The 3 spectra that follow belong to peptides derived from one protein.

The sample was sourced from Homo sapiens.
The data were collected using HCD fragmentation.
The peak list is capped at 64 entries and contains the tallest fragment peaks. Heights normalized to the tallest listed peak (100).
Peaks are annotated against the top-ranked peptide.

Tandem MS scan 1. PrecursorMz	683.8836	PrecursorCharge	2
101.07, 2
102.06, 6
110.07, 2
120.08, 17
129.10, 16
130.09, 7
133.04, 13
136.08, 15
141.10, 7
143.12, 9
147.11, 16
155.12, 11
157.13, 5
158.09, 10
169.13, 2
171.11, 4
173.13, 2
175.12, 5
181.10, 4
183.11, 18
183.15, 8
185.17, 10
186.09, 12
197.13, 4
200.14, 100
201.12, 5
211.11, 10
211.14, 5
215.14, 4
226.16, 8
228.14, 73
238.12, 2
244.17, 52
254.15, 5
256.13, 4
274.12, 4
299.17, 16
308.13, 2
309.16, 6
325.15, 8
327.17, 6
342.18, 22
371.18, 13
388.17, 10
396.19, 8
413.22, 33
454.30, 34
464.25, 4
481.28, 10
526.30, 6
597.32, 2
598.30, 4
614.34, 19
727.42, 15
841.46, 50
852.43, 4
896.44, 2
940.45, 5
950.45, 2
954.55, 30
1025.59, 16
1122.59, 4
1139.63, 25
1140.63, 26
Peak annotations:
* 147.11 = y1 +K
* 244.17 = y2 +P
* 454.30 = y4 +PL
* 614.34 = y5 +C[Carbamidomethyl]
* 727.42 = y6 +L
* 841.46 = y7 +N
* 954.55 = y8 +I
* 1025.59 = y9 +A
* 1139.63 = y10 +N
* 228.14 = b2 +NL
* 342.18 = b3 +N
* 413.22 = b4 +A
* 526.30 = b5 +I
* 129.10 = y1-H2O
* 130.09 = y1-NH3
* 226.16 = y2-H2O
* 1122.59 = y10-NH3
* 211.11 = b2-NH3
* 325.15 = b3-NH3
* 396.19 = b4-NH3
* 200.14 = a2
* 158.09 = int(NA-CO)
* 183.15 = int(PL-CO)
* 186.09 = int(NA)
* 211.14 = int(PL)
* 274.12 = int(LC[Carbamidomethyl])
* 299.17 = int(LNA)
* 371.18 = int(LC[Carbamidomethyl]P)
* 388.17 = int(NLC[Carbamidomethyl])
* 133.04 = Imm-C(cam)
* 1140.63 = y10 13C
Rank 1: NLNAINLC[Carbamidomethyl]PLPK
Probability correct: 99%
Could also be: none close

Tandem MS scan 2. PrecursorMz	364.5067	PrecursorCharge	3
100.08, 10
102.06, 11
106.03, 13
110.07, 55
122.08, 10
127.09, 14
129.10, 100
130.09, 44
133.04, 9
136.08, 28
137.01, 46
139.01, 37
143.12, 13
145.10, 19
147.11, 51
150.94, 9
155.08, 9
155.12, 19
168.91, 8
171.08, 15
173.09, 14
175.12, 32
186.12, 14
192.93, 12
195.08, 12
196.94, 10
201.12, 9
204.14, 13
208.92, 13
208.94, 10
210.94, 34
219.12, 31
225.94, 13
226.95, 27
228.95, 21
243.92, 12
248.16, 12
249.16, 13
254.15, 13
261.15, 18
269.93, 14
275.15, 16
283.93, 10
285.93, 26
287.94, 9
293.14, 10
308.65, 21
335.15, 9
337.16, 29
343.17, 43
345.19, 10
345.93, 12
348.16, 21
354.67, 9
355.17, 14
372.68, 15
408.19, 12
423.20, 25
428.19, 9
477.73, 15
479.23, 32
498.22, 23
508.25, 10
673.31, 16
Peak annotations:
* 147.11 = y1 +K
* 248.16 = y2 +T
* 408.19 = y3 +C[Carbamidomethyl]
* 479.23 = y4 +A
* 308.65 = y5++ +H
* 673.31 = y6 +G
* 337.16 = y6++
* 372.68 = y7++ +A
* 423.20 = y8++ +T
* 348.16 = b3 +M[Oxidation]VT
* 129.10 = y1-H2O
* 130.09 = y1-NH3
* 219.12 = a2
* 343.17 = precursor-CH4SO+++
* 110.07 = Imm-H
* 133.04 = Imm-C(cam)
Rank 1: M[Oxidation]VTAGHAC[Carbamidomethyl]TK
Probability correct: 99%
Could also be: none close

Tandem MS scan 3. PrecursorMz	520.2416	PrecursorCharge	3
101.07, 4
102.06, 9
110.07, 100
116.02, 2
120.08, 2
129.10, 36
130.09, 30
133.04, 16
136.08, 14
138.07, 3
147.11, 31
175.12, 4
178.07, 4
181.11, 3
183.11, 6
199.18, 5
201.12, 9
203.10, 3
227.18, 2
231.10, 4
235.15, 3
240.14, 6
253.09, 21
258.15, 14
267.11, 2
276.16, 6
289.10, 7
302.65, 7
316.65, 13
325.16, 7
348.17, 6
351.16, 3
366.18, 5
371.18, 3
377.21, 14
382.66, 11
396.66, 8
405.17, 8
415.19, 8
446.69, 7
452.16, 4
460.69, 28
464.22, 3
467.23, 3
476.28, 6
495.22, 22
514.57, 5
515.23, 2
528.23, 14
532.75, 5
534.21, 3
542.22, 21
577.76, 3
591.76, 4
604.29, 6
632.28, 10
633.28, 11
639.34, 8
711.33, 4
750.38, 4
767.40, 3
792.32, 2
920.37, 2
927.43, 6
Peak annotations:
* 147.11 = y1 +K
* 276.16 = y2 +E
* 377.21 = y3 +T
* 476.28 = y4 +V
* 639.34 = y5 +Y
* 767.40 = y6 +Q
* 927.43 = y7 +C[Carbamidomethyl]
* 464.22 = y7++
* 532.75 = y8++ +H
* 711.33 = y11++ +DLE
* 253.09 = b2 +HD
* 366.18 = b3 +L
* 495.22 = b4 +E
* 632.28 = b5 +H
* 316.65 = b5++
* 792.32 = b6 +C[Carbamidomethyl]
* 396.66 = b6++
* 920.37 = b7 +Q
* 460.69 = b7++
* 542.22 = b8++ +Y
* 591.76 = b9++ +V
* 129.10 = y1-H2O
* 130.09 = y1-NH3
* 258.15 = y2-H2O
* 750.38 = y6-NH3
* 348.17 = b3-H2O
* 633.28 = b10-H2O++
* 467.23 = a4
* 604.29 = a5
* 514.57 = precursor-NH3+++
* 183.11 = int(VT-H2O)
* 201.12 = int(VT)
* 203.10 = int(TE-CO)
* 231.10 = int(TE)
* 267.11 = int(EH)
* 289.10 = int(C[Carbamidomethyl]Q)
* 452.16 = int(C[Carbamidomethyl]QY)
* 101.07 = Imm-Q
* 102.06 = Imm-E
* 110.07 = Imm-H
* 133.04 = Imm-C(cam)
* 136.08 = Imm-Y
Rank 1: HDLEHC[Carbamidomethyl]QYVTEK
Probability correct: 99%
Could also be: none close

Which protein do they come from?
Fructose-bisphosphate aldolase B (ALDOB, P05062).

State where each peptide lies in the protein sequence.
HDLEHCQYVTEK (197-208), MVTAGHACTK (233-242), NLNAINLCPLPK (283-294).

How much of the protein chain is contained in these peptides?
9% (34 of 364 residues).